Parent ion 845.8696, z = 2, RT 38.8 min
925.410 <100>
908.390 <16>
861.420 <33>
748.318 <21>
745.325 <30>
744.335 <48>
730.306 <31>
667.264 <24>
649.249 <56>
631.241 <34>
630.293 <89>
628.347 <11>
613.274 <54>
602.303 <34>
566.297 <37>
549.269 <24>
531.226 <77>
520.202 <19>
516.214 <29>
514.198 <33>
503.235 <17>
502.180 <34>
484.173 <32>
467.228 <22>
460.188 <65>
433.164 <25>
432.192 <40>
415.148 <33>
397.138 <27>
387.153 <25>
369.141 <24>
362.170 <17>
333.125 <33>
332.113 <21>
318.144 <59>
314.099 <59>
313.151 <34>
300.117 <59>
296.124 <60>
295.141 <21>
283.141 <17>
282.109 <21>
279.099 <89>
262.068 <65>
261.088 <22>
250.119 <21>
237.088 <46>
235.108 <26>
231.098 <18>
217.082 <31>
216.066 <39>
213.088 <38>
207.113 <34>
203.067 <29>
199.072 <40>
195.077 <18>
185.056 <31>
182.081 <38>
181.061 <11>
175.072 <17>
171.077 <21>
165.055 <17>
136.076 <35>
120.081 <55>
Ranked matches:
* DSETSFVPTNM(+15.99)AVNY | confident, 99%
Error: +3.2 ppm | Share of listed intensity explained: 54% | Neutral mass: 1689.725 Da | Order not shown by the fragments: D1-S2, P8-N10, M11-V13
Fragment matches: [(120.081, "imm(F)"), (136.076, "imm(Y)"), (175.072, "a2"), (182.081, "y1"), (185.056, "b2-H2O"), (203.067, "b2"), (279.099, "y2-NH3"), (295.141, "int(PTN-H2O)"), (296.124, "y2"), (313.151, "int(PTN)"), (314.099, "b3-H2O"), (332.113, "b3"), (333.125, "int(NM(+15.99)A)"), (415.148, "b4-H2O"), (432.192, "int(NM(+15.99)AV)"), (433.164, "b4"), (460.188, "int(PTNM(+15.99))"), (502.180, "b5-H2O"), (520.202, "b5"), (531.226, "int(PTNM(+15.99)A)"), (549.269, "y5-CH4SO"), (613.274, "y5"), (630.293, "int(PTNM(+15.99)AV)"), (649.249, "b6-H2O"), (667.264, "b6"), (748.318, "b7-H2O"), (861.420, "y8-CH4SO"), (908.390, "y8-NH3"), (925.410, "y8")]

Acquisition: The biological source of the sample is Homo sapiens. Fragmentation type: HCD.